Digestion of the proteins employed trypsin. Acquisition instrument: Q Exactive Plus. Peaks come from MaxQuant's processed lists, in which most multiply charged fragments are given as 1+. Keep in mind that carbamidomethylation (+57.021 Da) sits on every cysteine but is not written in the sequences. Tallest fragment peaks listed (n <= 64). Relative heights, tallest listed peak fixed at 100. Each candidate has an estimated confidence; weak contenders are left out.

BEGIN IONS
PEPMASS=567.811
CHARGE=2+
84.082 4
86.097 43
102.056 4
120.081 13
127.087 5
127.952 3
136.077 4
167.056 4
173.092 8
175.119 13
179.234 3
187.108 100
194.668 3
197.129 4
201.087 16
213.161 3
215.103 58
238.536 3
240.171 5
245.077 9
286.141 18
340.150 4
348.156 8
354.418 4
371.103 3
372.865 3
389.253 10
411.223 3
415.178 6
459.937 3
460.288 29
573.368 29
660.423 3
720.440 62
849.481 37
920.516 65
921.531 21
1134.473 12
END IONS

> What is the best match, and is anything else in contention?
DVAEFLATLR
Confidence: secure, 99%

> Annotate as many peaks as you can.
175.119 = y1, 389.253 = y3, 460.288 = y4, 573.368 = y5, 720.440 = y6, 849.481 = y7, 920.516 = y8, 215.103 = b2, 286.141 = b3, 415.178 = b4, 187.108 = a2, 173.092 = AT internal, 201.087 = AE internal, 348.156 = AEF internal, 86.097 = imm(L/I), 102.056 = imm(E), 120.081 = imm(F)

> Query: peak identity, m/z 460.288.
It is y4 at m/z 460.288: the last 4 residues (ATLR), charge 1+.

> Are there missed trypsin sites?
None present.

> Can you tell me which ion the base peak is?
The annotation at m/z 187.108 is a2, which stands for the first 2 residues (DV), charge 1+, minus CO.